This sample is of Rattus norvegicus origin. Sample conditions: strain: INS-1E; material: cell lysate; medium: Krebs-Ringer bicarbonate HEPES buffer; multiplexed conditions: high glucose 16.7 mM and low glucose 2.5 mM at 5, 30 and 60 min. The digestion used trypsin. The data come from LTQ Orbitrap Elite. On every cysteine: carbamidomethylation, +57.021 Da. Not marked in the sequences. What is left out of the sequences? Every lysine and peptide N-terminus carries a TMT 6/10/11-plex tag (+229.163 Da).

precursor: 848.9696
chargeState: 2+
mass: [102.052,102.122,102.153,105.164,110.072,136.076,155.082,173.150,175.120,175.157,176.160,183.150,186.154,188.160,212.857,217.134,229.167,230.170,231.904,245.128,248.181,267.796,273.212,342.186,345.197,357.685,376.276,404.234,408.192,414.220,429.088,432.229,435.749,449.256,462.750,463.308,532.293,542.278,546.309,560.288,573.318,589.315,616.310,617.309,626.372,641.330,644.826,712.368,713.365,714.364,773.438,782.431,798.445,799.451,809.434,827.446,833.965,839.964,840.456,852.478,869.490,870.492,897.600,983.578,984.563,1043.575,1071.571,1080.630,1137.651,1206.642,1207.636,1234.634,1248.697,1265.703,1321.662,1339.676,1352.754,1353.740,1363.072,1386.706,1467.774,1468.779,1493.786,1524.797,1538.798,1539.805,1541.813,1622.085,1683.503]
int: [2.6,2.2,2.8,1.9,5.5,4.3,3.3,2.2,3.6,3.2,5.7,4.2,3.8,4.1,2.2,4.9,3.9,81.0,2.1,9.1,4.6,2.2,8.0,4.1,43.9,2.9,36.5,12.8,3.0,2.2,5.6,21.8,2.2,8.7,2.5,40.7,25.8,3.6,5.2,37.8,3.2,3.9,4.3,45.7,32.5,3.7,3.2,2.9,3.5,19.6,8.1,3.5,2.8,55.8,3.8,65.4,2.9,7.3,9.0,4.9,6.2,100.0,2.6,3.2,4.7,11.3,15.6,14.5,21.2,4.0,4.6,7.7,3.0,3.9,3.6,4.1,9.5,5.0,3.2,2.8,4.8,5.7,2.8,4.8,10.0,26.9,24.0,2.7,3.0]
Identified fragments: {"376.276": "y(1) +K", "463.308": "y(2) +S", "626.372": "y(3) +Y", "773.438": "y(4) +F", "870.492": "y(5) +P", "435.749": "y(5)^2", "983.578": "y(6) +L", "1080.630": "y(7) +P", "1137.651": "y(8) +G", "1265.703": "y(9) +Q", "345.197": "b(1) +D", "432.229": "b(2) +S", "560.288": "b(3) +Q", "617.309": "b(4) +G", "714.364": "b(5) +P", "827.446": "b(6) +L", "1071.571": "b(8) +PF", "1234.634": "b(9) +Y", "1321.662": "b(10) +S", "852.478": "y(5)-H2O", "414.220": "b(2)-H2O", "542.278": "b(3)-H2O", "809.434": "b(6)-H2O", "404.234": "a(2)", "532.293": "a(3)", "589.315": "a(4)", "799.451": "a(6)", "1043.575": "a(8)", "1206.642": "a(9)", "839.964": "precursor-H2O^2", "840.456": "precursor-NH3^2", "155.082": "internal-GP", "217.134": "internal-PF-CO", "245.128": "internal-PF", "408.192": "internal-PFY", "136.076": "imm. Y", "230.170": "intact tag", "1207.636": "a(9) iso1"}
Assignment: DSQGPLPFYSK 99%
Modifications: only the fixed ones
Elemental formula: C73[13C]8H123N15[15N]2O22
Calculated monoisotopic mass: 1695.9238 Da
Matched intensity: 76%
Backbone bonds with an ion: 10 of 10
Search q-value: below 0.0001
Protein: Mitochondrial dicarboxylate carrier (Slc25a10, O89035)
Protein positions: 91-101
Organism: Rattus norvegicus
Measured neutral mass: 1695.925 Da